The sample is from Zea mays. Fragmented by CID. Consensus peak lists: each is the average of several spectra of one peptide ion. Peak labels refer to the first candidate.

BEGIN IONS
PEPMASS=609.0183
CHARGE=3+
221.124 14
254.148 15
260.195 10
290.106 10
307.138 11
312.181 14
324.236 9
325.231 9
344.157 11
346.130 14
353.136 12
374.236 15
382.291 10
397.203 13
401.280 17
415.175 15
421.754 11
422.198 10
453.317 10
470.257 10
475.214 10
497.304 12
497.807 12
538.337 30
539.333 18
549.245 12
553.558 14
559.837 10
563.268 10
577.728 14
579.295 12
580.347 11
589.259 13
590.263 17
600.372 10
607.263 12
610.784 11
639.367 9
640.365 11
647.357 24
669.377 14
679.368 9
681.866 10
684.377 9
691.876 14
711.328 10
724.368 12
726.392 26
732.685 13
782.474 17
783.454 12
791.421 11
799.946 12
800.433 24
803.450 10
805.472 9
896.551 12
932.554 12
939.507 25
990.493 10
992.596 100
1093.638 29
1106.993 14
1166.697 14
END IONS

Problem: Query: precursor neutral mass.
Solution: Neutral mass = 3 × (m/z − 1.00728) = 1824.033 Da.

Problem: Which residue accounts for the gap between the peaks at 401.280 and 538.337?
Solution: They sit 137.057 apart, and that matches histidine (H) (residue mass 137.059).

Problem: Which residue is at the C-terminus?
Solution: Arginine, R.

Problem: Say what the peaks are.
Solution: 401.280 is y3 +LLR, 538.337 is y4 +H, 669.377 is y5 +M, 782.474 is y6 +L, 992.596 is y8 +PL, 1093.638 is y9 +T, 647.357 is y11²⁺ +EA, 726.392 is y13²⁺ +AS, 799.946 is y14²⁺ +F, 374.236 is b3 +LIF, 681.866 is y12-H2O²⁺, 791.421 is y14-NH3²⁺, 539.333 is y4 M+1

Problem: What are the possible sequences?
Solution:
1) LIFASEATPLLMHLLR (firm)

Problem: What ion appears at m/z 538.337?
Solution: The peak at m/z 538.337 is y4: the last 4 residues (HLLR), charge 1+.